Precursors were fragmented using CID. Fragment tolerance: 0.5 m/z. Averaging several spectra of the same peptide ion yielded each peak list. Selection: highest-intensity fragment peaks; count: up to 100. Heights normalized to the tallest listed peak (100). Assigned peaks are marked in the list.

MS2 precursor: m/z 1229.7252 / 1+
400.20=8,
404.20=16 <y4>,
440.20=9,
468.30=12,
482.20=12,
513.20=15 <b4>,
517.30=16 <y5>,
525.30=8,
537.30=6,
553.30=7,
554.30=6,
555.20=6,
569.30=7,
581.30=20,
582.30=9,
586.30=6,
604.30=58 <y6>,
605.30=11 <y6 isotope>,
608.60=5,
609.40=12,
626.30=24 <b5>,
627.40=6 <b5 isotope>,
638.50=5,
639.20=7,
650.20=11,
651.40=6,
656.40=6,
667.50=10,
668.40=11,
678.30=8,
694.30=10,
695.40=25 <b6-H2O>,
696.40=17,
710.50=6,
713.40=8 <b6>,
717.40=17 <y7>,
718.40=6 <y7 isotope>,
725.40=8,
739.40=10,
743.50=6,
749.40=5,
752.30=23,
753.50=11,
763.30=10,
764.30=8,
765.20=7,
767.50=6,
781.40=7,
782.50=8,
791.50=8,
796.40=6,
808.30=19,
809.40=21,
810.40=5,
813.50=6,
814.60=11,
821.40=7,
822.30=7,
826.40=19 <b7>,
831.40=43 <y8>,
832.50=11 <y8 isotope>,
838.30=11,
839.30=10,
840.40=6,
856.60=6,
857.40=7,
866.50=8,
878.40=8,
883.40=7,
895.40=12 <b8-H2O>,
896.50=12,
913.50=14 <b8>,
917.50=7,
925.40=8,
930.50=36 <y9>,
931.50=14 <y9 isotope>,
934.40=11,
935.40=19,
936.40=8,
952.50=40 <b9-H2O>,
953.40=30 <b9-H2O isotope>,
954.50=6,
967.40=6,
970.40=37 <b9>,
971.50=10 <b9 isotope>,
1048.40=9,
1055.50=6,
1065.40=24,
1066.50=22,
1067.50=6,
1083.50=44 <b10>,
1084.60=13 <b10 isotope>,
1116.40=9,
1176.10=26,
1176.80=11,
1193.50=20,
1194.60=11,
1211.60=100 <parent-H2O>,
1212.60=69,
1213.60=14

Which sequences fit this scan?
IWVNISLSGIK - 99%

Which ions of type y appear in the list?
y4, y5, y6, y7, y8 and y9.

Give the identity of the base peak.
The ion at m/z 1211.60 is parent-H2O, corresponding to the whole peptide after loss of water.

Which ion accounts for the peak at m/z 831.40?
The signal at m/z 831.40 corresponds to y8, namely the last 8 residues (NISLSGIK), charge 1+.